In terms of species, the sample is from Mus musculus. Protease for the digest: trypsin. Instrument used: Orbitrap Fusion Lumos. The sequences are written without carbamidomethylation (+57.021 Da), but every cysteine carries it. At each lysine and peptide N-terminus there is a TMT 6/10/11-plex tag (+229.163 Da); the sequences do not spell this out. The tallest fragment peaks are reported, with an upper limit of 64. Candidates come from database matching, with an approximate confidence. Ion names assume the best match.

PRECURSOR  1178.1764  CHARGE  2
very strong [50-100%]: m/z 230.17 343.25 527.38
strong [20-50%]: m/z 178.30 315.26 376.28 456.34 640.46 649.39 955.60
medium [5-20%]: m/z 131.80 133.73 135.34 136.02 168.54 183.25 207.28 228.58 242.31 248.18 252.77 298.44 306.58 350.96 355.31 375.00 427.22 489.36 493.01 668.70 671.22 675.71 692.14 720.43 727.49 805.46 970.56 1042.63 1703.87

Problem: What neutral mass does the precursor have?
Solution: Using (m/z − 1.00728) × 2, the mass is 2354.338 Da.

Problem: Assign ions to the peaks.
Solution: 376.28 -> y1+ +K | 649.39 -> y3+ +WS | 720.43 -> y4+ +A | 970.56 -> y6+ +HL | 343.25 -> b1+ +L | 456.34 -> b2+ +I | 527.38 -> b3+ +A | 640.46 -> b4+ +L | 727.49 -> b5+ +S | 955.60 -> b7+ +ID | 1042.63 -> b8+ +S | 315.26 -> a1+ | 230.17 -> intact tag

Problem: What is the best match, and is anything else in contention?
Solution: LIALSIDSVEDHLAWSK
Confidence: 0.99

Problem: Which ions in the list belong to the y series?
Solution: y1, y3, y4 and y6.

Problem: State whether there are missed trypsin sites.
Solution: None were missed.

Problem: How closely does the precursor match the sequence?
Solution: The calculated m/z comes out at 1178.1698, for an error of +5.6 ppm.

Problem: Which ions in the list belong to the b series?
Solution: b1, b2, b3, b4, b5, b7 and b8.